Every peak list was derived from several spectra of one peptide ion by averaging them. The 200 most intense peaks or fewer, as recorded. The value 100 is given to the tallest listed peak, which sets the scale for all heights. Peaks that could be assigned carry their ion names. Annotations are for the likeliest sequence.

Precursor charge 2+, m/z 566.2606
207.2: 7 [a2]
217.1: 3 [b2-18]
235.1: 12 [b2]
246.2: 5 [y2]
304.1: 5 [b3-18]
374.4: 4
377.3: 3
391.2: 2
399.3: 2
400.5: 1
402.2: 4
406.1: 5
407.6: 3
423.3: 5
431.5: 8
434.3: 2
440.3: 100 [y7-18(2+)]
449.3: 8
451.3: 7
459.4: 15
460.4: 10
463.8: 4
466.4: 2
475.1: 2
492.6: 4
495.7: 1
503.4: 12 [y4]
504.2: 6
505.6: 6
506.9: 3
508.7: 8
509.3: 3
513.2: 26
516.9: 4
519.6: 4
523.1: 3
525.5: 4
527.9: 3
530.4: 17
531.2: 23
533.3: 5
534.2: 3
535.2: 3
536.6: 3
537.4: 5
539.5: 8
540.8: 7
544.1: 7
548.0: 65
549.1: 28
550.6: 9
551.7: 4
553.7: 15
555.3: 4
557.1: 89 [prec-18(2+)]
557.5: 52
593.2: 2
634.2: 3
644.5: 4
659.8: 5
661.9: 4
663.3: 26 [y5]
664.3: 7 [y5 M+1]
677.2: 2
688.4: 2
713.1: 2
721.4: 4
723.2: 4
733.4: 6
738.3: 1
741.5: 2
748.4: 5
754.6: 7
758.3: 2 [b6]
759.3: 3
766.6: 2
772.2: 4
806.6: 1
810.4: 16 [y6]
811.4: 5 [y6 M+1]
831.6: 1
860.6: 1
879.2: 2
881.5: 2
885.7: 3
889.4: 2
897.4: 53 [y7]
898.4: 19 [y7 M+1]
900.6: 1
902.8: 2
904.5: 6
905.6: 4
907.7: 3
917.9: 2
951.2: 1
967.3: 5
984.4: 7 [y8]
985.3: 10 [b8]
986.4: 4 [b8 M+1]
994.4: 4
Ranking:
1. FSSFC(cam)EQVK - 99%
Mods: carbamidomethylation on C5 | Matched intensity: 42% | Bonds covered: 8 of 8 | Protein: Nucleoporin alm1 (alm1, Q9UTK5) | Protein's organism: Schizosaccharomyces pombe | Order taken from the database: none

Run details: Source species: Schizosaccharomyces pombe. Dissociation method: CID. Low-resolution MS/MS; allow 0.5 m/z on fragment masses.